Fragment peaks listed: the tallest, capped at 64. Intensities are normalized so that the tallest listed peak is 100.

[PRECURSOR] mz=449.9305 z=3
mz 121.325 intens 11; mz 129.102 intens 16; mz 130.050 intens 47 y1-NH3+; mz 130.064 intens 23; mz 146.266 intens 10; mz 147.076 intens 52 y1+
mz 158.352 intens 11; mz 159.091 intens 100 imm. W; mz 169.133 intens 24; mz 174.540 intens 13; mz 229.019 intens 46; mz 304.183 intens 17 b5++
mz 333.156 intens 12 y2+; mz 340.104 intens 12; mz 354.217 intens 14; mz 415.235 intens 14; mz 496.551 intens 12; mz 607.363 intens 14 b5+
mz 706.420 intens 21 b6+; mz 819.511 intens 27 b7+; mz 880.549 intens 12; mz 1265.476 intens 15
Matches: {"KLDLHVIPVWQ": 0.99}
PTMs: none | Mass error: -1.0 ppm | Backbone bonds with an ion: 5 of 10 | Source protein: Neuroendocrine convertase 1 (PCSK1, P29120) | Location: 143-153 | Species: Homo sapiens | Neutral mass: 1346.770 Da

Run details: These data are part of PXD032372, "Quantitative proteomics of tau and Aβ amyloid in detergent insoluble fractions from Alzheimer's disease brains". In terms of species, the sample is from Homo sapiens. Sample conditions: material: frontal cortex; clinical group: Alzheimer's disease. Protein digestion was performed with Lys-N. Mass spectrometer Orbitrap Eclipse, fragmentation HCD.